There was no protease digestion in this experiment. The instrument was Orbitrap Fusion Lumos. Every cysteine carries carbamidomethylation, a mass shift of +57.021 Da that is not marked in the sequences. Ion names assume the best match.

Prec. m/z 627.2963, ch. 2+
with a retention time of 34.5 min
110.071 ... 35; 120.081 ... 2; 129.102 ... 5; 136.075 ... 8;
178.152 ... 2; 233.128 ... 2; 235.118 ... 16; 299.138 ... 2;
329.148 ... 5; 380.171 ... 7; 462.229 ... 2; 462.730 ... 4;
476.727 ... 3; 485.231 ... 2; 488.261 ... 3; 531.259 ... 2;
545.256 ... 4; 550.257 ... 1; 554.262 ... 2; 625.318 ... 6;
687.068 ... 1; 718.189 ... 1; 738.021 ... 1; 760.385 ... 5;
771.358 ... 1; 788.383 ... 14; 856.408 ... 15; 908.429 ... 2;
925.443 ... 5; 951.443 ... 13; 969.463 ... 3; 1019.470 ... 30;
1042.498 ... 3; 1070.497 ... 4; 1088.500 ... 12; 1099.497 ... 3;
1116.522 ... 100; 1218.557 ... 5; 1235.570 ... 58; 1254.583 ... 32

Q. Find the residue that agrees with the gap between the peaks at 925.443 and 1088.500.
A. They sit 163.057 apart, and that matches tyrosine (Y) (residue mass 163.063).

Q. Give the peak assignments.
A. 329.148: y2 +YF, 856.408: y6, 1019.470: y7 +Y, 1116.522: y8 +P, 235.118: b2 +HP, 625.318: b5 +YAR, 925.443: b7 +HY, 1088.500: b8 +Y, 1099.497: y8-NH3, 550.257: y8-NH3++, 380.171: b3-H2O, 1070.497: b8-H2O, 488.261: internal-PYAR, 788.383: internal-PYARHY, 110.071: imm(H), 120.081: imm(F), 136.075: imm(Y)

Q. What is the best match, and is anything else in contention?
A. HPYARHYYF
Certainty: very strong

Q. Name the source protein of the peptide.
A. Protein Niban 2 (NIBAN2, Q96TA1, Homo sapiens), residues 164 to 172.

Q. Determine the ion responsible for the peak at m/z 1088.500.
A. That peak, m/z 1088.500, is b8: the first 8 residues (HPYARHYY), charge 1+.